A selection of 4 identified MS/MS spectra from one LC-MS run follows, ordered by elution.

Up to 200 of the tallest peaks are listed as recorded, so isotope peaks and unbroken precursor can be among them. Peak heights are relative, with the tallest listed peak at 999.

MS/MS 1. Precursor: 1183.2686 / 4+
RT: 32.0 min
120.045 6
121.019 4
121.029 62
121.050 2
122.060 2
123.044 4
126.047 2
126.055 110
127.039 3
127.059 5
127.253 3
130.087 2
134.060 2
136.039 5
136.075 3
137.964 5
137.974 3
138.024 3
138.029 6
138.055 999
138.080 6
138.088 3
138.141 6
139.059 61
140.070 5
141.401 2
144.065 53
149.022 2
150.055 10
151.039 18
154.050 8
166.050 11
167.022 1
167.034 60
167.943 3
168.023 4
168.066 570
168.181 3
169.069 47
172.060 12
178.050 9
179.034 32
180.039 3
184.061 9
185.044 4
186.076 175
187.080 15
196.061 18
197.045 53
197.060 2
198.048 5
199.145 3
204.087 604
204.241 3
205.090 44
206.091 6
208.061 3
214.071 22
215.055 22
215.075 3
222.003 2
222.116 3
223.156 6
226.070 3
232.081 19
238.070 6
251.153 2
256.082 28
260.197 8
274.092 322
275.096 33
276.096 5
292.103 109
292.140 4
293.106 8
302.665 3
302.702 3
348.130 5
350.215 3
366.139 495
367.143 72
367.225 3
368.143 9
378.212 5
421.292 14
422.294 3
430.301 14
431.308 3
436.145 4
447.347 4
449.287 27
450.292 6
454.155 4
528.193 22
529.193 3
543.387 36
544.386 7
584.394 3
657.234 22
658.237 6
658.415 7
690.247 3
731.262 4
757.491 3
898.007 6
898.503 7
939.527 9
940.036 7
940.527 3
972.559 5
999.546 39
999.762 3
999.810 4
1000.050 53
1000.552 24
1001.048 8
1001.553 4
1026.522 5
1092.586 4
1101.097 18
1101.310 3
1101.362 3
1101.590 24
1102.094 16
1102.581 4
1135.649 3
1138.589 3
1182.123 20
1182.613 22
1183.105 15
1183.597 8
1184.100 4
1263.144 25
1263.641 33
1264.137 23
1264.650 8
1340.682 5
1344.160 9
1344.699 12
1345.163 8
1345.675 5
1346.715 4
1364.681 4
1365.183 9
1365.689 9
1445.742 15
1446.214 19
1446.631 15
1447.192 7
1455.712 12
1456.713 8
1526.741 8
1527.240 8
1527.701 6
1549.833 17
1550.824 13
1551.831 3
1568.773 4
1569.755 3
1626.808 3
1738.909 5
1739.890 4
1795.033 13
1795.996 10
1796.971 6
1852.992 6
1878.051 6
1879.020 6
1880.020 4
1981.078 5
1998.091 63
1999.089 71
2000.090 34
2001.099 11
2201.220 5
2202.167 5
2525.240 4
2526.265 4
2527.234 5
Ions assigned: y4 at 430.301, y5 at 543.387, b4 at 449.287, a4 at 421.292, oxonium HexNAc fragment at 138.055, oxonium HexNAc fragment at 144.065, oxonium HexNAc-2H2O at 168.066, oxonium HexNAc-H2O at 186.076, oxonium HexNAc at 204.087, oxonium NeuAc-H2O at 274.092, oxonium NeuAc at 292.103, oxonium HexHexNAc at 366.139, oxonium Hex2HexNAc at 528.193, oxonium HexHexNAcNeuAc at 657.234, Y1^2+ at 999.546, Y2^2+ at 1101.097, Y4^2+ at 1263.144, Y0 at 1795.033, Y1 at 1998.091, oxonium HexNAc-2H2O M+1 at 169.069, oxonium HexNAc-H2O M+1 at 187.080, oxonium HexNAc M+1 at 205.090, oxonium HexNAc M+2 at 206.091, oxonium NeuAc-H2O M+1 at 275.096, oxonium NeuAc-H2O M+2 at 276.096, oxonium NeuAc M+1 at 293.106, oxonium HexHexNAc M+1 at 367.143, oxonium HexHexNAc M+2 at 368.143, a4 M+1 at 422.294, y4 M+1 at 431.308, b4 M+1 at 450.292, oxonium Hex2HexNAc M+1 at 529.193, y5 M+1 at 544.386, oxonium HexHexNAcNeuAc M+1 at 658.237, Y1^2+ M+1 at 1000.050, Y1^2+ M+2 at 1000.552, Y1^2+ M+3 at 1001.048, Y2^2+ M+1 at 1101.590, Y2^2+ M+2 at 1102.094, Y4^2+ M+1 at 1263.641, Y4^2+ M+2 at 1264.137, Y1 M+1 at 1999.089, Y1 M+2 at 2000.090, Y1 M+3 at 2001.099
Peptide call: VVLHPN[+2935.0368]YSQVDIGLIK
Confidence: 90%

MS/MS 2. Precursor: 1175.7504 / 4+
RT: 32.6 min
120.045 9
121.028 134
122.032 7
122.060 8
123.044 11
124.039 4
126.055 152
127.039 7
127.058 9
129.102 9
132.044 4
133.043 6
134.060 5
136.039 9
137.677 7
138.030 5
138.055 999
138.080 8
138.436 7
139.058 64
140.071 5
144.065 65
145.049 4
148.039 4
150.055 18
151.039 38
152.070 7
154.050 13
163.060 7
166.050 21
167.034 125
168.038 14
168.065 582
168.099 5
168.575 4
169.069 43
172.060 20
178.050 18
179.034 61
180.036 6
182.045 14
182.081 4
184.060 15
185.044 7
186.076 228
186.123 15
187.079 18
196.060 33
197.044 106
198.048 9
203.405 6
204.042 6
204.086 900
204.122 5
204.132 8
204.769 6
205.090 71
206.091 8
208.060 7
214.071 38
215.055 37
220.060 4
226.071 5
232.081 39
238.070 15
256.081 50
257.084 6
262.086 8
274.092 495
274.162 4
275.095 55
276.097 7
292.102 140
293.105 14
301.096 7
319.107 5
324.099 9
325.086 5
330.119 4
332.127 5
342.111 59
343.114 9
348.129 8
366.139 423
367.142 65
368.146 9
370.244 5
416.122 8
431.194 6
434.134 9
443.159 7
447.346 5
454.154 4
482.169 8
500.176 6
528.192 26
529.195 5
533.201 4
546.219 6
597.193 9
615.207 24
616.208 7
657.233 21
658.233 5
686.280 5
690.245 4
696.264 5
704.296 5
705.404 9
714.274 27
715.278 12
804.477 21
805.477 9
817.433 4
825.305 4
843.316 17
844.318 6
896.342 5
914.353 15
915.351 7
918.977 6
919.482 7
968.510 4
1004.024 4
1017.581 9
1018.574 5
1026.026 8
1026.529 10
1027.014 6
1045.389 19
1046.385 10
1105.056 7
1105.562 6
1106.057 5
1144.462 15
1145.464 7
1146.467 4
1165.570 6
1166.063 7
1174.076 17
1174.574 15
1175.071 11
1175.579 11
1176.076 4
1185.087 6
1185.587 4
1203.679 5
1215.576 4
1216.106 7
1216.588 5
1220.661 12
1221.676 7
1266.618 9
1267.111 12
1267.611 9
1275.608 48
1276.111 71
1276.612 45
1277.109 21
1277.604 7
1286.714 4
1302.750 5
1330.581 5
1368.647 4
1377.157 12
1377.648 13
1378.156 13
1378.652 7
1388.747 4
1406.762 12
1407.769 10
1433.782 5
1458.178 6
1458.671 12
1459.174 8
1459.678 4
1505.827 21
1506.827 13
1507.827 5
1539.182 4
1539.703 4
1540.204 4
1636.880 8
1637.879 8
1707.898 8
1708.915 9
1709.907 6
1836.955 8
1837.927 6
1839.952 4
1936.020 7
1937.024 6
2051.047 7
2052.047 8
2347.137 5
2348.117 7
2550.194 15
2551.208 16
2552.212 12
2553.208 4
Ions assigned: y2 at 342.111, y5 at 615.207, y6 at 714.274, y7 at 843.316, y8 at 914.353, y9 at 1045.389, y10 at 1144.462, b8 at 804.477, y2-18 at 324.099, y4-18 at 482.169, oxonium HexNAc fragment at 138.055, oxonium HexNAc fragment at 144.065, oxonium HexNAc-2H2O at 168.065, oxonium HexNAc-H2O at 186.076, oxonium HexNAc at 204.086, oxonium HexHexNAc at 366.139, oxonium Hex2HexNAc at 528.192, Y0^2+ at 1174.076, Y1^2+ at 1275.608, Y2^2+ at 1377.157, Y1 at 2550.194, int(GK) at 186.123, int(TC[+57.0215]) at 262.086, int(GTC[+57.0215]-18) at 301.096, int(GTC[+57.0215]) at 319.107, int(MAE) at 332.127, int(VMAE) at 431.194, int(DGTC[+57.0215]) at 434.134, imm C(cam) at 133.043, oxonium HexNAc fragment M+1 at 139.058, oxonium HexNAc-2H2O M+1 at 169.069, oxonium HexNAc-H2O M+1 at 187.079, y2 M+1 at 343.114, oxonium HexHexNAc M+1 at 367.142, oxonium HexHexNAc M+2 at 368.146, oxonium Hex2HexNAc M+1 at 529.195, y5 M+1 at 616.208, y6 M+1 at 715.278, b8 M+1 at 805.477, y7 M+1 at 844.318, y8 M+1 at 915.351, y9 M+1 at 1046.385, y10 M+1 at 1145.464, y10 M+2 at 1146.467, Y0^2+ M+1 at 1174.574, Y0^2+ M+2 at 1175.071, Y0^2+ M+3 at 1175.579, Y1^2+ M+1 at 1276.111, Y1^2+ M+2 at 1276.612, Y1^2+ M+3 at 1277.109, Y2^2+ M+1 at 1377.648, Y2^2+ M+2 at 1378.156, Y2^2+ M+3 at 1378.652, Y1 M+1 at 2551.208, Y1 M+2 at 2552.212, Y1 M+3 at 2553.208
Peptide call: LAGKPTHVNVSVVMAEVDGTC[+57.0215]Y plus an N-glycan near 2353 Da; its composition is open
Confidence: 90%

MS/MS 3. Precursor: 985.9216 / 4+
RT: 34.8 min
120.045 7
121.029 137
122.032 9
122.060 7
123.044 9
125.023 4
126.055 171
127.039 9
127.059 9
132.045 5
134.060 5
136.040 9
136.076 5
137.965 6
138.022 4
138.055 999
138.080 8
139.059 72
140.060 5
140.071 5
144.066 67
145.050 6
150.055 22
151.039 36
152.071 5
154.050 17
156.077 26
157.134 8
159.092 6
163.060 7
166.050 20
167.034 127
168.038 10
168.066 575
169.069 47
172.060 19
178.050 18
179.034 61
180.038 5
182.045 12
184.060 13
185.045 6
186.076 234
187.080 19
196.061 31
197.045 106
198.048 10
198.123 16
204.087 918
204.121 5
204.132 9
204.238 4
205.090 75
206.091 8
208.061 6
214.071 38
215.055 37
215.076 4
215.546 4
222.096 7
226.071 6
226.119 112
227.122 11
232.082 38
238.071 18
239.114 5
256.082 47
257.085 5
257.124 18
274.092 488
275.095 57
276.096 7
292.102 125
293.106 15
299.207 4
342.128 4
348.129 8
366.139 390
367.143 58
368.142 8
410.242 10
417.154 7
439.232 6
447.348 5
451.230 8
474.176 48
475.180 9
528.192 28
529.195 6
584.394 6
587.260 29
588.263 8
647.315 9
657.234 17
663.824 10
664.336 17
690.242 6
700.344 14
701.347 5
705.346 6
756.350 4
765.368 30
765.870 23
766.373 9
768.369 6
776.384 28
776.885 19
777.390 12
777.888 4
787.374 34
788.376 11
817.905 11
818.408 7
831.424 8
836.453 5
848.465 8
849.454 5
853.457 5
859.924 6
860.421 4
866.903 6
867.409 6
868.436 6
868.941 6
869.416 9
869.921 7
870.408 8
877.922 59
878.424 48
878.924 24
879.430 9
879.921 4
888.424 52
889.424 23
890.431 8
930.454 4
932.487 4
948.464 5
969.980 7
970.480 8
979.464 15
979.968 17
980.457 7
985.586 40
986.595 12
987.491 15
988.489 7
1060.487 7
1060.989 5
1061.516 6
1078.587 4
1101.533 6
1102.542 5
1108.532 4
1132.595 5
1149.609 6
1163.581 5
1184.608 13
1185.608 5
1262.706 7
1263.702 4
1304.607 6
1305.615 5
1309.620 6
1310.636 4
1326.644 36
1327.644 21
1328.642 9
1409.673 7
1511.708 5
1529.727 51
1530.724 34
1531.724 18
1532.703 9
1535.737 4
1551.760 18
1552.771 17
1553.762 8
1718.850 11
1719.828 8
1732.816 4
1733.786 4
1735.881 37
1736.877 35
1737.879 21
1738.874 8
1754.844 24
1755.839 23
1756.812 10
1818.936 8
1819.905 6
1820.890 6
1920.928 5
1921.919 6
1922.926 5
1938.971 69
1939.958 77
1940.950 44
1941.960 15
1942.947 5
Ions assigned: y1 at 156.077, y2 at 257.124, y4 at 474.176, y5 at 587.260, y6 at 700.344, y7 at 787.374, y8 at 888.424, y12 at 1326.644, y14 at 1551.760, y14^2+ at 776.384, y2-18 at 239.114, oxonium HexNAc fragment at 138.055, oxonium HexNAc fragment at 144.066, oxonium HexNAc-2H2O at 168.066, oxonium HexNAc-H2O at 186.076, oxonium HexNAc at 204.087, oxonium NeuAc-H2O at 274.092, oxonium NeuAc at 292.102, oxonium HexHexNAc at 366.139, oxonium Hex2HexNAc at 528.192, oxonium HexHexNAcNeuAc at 657.234, Y0 at 1735.881, Y1 at 1938.971, int(PQ-28) at 198.123, int(PQ) at 226.119, int(PQNV) at 439.232, int(PQPQ) at 451.230, oxonium HexNAc fragment M+1 at 139.059, oxonium HexNAc fragment M+2 at 140.060, oxonium HexNAc-2H2O M+1 at 169.069, oxonium HexNAc-H2O M+1 at 187.080, int(PQ) M+1 at 227.122, oxonium NeuAc-H2O M+1 at 275.095, oxonium NeuAc-H2O M+2 at 276.096, oxonium NeuAc M+1 at 293.106, oxonium HexHexNAc M+1 at 367.143, oxonium HexHexNAc M+2 at 368.142, y4 M+1 at 475.180, oxonium Hex2HexNAc M+1 at 529.195, y5 M+1 at 588.263, y6 M+1 at 701.347, y14^2+ M+1 at 776.885, y14^2+ M+2 at 777.390, y14^2+ M+3 at 777.888, y7 M+1 at 788.376, y8 M+1 at 889.424, y8 M+2 at 890.431, y12 M+1 at 1327.644, y12 M+2 at 1328.642, y14 M+1 at 1552.771, y14 M+2 at 1553.762, Y0 M+1 at 1736.877, Y0 M+2 at 1737.879, Y0 M+3 at 1738.874, Y1 M+1 at 1939.958, Y1 M+2 at 1940.950, Y1 M+3 at 1941.960
Peptide call: ALPQPQN[+2204.7724]VTSLLGC[+57.0215]TH
Confidence: 90%

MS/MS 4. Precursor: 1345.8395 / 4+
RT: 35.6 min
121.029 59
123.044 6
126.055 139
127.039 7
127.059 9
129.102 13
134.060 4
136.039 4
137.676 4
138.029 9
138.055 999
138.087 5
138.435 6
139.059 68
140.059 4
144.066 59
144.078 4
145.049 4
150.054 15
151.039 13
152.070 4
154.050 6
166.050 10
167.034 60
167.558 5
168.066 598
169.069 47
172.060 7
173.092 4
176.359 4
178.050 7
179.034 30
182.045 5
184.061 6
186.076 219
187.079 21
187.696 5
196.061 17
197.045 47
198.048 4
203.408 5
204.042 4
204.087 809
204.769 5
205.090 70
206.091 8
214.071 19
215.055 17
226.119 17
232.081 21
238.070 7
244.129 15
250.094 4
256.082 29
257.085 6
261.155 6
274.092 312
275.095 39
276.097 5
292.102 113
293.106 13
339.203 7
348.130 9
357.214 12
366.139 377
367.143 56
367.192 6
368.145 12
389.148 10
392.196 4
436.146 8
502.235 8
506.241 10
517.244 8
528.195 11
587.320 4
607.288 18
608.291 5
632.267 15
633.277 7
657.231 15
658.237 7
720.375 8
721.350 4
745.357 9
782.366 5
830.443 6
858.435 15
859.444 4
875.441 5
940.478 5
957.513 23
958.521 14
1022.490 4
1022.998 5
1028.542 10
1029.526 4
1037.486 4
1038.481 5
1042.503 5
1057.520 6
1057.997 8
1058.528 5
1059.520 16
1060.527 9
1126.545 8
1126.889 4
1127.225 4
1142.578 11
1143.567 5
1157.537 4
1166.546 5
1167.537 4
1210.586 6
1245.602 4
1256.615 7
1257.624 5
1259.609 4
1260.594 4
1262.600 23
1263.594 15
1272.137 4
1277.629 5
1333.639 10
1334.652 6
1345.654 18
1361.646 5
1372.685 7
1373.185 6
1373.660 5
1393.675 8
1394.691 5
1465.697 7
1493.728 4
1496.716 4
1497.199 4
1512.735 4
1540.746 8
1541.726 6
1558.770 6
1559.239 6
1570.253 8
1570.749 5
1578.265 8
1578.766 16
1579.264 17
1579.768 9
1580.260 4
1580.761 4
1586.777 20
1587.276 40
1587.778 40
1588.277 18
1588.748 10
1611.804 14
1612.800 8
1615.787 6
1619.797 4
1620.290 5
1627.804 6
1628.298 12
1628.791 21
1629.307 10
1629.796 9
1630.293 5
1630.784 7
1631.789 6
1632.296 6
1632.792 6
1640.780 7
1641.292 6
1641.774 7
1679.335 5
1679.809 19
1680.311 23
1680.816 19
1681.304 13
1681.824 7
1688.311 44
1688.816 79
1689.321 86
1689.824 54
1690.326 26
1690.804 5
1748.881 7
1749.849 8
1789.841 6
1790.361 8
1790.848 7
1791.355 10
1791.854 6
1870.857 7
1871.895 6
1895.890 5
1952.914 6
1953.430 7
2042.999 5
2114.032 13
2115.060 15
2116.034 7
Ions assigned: y4 at 506.241, y5 at 607.288, y9 at 1059.520, b2 at 244.129, b3 at 357.214, b5 at 632.267, b7 at 858.435, b8 at 957.513, b9 at 1028.542, b10 at 1142.578, b14 at 1611.804, b18 at 2114.032, y1-18 at 129.102, b2-18 at 226.119, a7 at 830.443, oxonium HexNAc fragment at 138.055, oxonium HexNAc fragment at 144.066, oxonium HexNAc-2H2O at 168.066, oxonium HexNAc-H2O at 186.076, oxonium HexNAc at 204.087, oxonium NeuAc-H2O at 274.092, oxonium NeuAc at 292.102, oxonium HexHexNAc at 366.139, oxonium Hex2HexNAc at 528.195, oxonium HexHexNAcNeuAc at 657.231, Y0^2+ at 1586.777, Y1^2+ at 1688.311, int(IC[+57.0215]D) at 389.148, int(IC[+57.0215]DL) at 502.235, int(KIC[+57.0215]D) at 517.244, oxonium HexNAc fragment M+1 at 139.059, oxonium HexNAc-2H2O M+1 at 169.069, oxonium HexNAc-H2O M+1 at 187.079, oxonium HexNAc M+1 at 205.090, oxonium HexNAc M+2 at 206.091, oxonium NeuAc-H2O M+1 at 275.095, oxonium NeuAc-H2O M+2 at 276.097, oxonium NeuAc M+1 at 293.106, oxonium HexHexNAc M+1 at 367.143, oxonium HexHexNAc M+2 at 368.145, y5 M+1 at 608.291, oxonium HexHexNAcNeuAc M+1 at 658.237, b7 M+1 at 859.444, b8 M+1 at 958.521, y9 M+1 at 1060.527, Y0^2+ M+1 at 1587.276, Y0^2+ M+2 at 1587.778, Y0^2+ M+3 at 1588.277, b14 M+1 at 1612.800, Y1^2+ M+1 at 1688.816, Y1^2+ M+2 at 1689.321, Y1^2+ M+3 at 1689.824
Peptide call: DKIC[+57.0215]DLLVANNHFAHFFAPQNLTNMNK carrying about 2206 Da of N-glycan of unsettled composition, taking the precursor as the M+2 isotope peak
Confidence: 90%

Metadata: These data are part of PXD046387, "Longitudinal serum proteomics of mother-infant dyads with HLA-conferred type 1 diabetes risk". The sample analysed here came from Homo sapiens. Serum proteomes were profiled longitudinally in mother-infant dyads with HLA-conferred type 1 diabetes susceptibility, where infants were weaned to extensively hydrolyzed or regular infant formula. Maternal samples were taken in pregnancy, at delivery and postpartum, and infant samples from cord blood onward, to study feeding effects, dyad correlations and perinatal and age-related changes. The sample: material: serum; clinical group: HLA-conferred type 1 diabetes risk; time: time of delivery. The peptides come from proteins digested with trypsin. Spectra were acquired by HCD fragmentation; the instrument was Q Exactive HF.